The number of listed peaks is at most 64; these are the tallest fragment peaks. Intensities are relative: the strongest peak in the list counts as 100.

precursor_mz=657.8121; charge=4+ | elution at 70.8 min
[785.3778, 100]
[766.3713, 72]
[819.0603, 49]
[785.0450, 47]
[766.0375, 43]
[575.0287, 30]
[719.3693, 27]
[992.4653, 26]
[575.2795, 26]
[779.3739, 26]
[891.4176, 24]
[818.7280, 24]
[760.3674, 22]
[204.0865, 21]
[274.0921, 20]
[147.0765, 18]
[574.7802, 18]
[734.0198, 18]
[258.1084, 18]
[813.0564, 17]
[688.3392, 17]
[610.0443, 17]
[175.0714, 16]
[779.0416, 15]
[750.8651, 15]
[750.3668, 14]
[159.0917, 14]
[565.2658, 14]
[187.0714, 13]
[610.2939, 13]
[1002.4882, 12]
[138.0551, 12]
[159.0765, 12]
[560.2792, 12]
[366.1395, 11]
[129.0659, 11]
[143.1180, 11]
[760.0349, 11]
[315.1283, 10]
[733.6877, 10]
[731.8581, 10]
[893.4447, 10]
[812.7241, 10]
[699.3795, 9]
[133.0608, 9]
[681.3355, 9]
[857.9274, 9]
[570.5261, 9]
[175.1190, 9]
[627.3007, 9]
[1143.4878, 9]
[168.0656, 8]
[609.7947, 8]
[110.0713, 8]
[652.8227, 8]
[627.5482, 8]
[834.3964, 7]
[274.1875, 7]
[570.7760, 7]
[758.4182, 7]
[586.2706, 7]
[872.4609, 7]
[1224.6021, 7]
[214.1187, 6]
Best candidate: SSTGPGEQ(deam)LRN(deam)ALWHTGDTESQVR - medium, 70%; or SSTGPGEQLR(cit)N(deam)ALWHTGDTESQVR - very low, 10%; or something unlisted - very low, 20%
These differ only in where the modification sits.
Observed mass: 2627.219 Da
Fragment assignments for the first candidate:
- 785.38: y21³⁺ iso1
- 766.37: y20³⁺ iso1
- 819.06: y22³⁺ iso1
- 785.05: y21³⁺
- 766.04: y20³⁺
- 719.37: y6
- 992.47: y9
- 891.42: y8
- 818.73: y22³⁺
- 147.08: a2
- 734.02: y19³⁺ iso1
- 258.11: b3-H2O
- 175.07: b2
- 750.87: b14²⁺ iso1
- 750.37: b14²⁺
- 159.09: immonium W
- 565.27: b11²⁺
- 315.13: b4-H2O
- 733.69: y19³⁺
- 175.12: y1
- 110.07: immonium H
- 834.40: y7
- 274.19: y2

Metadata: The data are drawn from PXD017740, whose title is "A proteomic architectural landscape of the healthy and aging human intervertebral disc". This one is from Homo sapiens. Digested with trypsin. The mass spectrometer used was Orbitrap Fusion Lumos, with HCD as the fragmentation method.